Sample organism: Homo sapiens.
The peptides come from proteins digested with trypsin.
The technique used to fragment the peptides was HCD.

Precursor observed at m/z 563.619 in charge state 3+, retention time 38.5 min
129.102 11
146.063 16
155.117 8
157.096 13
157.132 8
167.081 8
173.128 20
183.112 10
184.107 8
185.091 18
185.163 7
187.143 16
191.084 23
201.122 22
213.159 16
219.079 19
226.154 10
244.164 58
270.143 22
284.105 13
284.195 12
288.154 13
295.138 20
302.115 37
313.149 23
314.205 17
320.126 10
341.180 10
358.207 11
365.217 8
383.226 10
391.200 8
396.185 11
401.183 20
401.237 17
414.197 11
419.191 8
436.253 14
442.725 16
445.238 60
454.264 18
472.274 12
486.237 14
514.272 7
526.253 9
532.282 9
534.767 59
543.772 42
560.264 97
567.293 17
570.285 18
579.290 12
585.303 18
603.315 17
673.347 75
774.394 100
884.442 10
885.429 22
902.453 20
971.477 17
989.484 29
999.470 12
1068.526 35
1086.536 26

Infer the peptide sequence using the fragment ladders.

From precursor m/z 563.619 and charge 3+, the neutral mass comes to 1687.835 Da.

y series | from C-terminus | start H2O + H+ (19.018):
y2 244.164: +225.146 = a gap, perhaps K + P
y3 358.207: +114.043 = N
y4 445.238: +87.031 = S
y5 560.264: +115.026 = D
y6 673.347: +113.083 = L/I
y7 774.394: +101.047 = T
y8 902.453: +128.059 = Q
y9 989.484: +87.031 = S
y10 1086.536: +97.052 = P
What is left from the last y ion to MH+: 602.31 = a stretch that the mass alone does not identify

Start at 1.007 (a proton) and follow the b series from the N-terminus:
b2 219.079: +218.072 = a gap, perhaps A + M(+15.99), or M + S
b3 320.126: +101.047 = T
b4 419.191: +99.065 = V
b5 532.282: +113.091 = L/I
b6 603.315: +71.033 = A

Reading, N- to C-terminus: {218.072}TVLAPSQTLDSN{225.146} (unresolved stretches are given as masses). Leu and Ile weigh the same, so both are written L.

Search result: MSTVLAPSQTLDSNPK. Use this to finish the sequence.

218.072: MS, 218.073 by calculation
225.146: PK, 225.148 by calculation
The whole peptide comes to 1687.845 Da, against 1687.835 measured.

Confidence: 0.99
Matched peaks:
- y2 +PK, 244.164
- y3 +N, 358.207
- y4 +S, 445.238
- y5 +D, 560.264
- y6 +L, 673.347
- y7 +T, 774.394
- y8 +Q, 902.453
- y9 +S, 989.484
- y10 +P, 1086.536
- y10++, 543.772
- y11++ +A, 579.290
- b2 +MS, 219.079
- b3 +T, 320.126
- b4 +V, 419.191
- b5 +L, 532.282
- b6 +A, 603.315
- y1-H2O, 129.102
- y2-H2O, 226.154
- y3-NH3, 341.180
- y8-H2O, 884.442
- y8-NH3, 885.429
- y8-H2O++, 442.725
- y9-H2O, 971.477
- y9-H2O++, 486.237
- y10-H2O, 1068.526
- y10-H2O++, 534.767
- y11-H2O++, 570.285
- b3-H2O, 302.115
- b4-H2O, 401.183
- b5-H2O, 514.272
- b6-H2O, 585.303
- b10-NH3, 999.470
- a2, 191.084
- a4, 391.200
- internal-PS-CO, 157.096
- internal-PS-H2O, 167.081
- internal-TV-CO, 173.128
- internal-TV-H2O, 183.112
- internal-PS, 185.091
- internal-VL-CO, 185.163
- internal-TV, 201.122
- internal-VL, 213.159
- internal-STV-H2O, 270.143
- internal-VLA, 284.195
- internal-STV, 288.154
- internal-PSQ-H2O, 295.138
- internal-PSQ, 313.149
- internal-TVL, 314.205
- internal-STVL, 401.237
- internal-PSQT, 414.197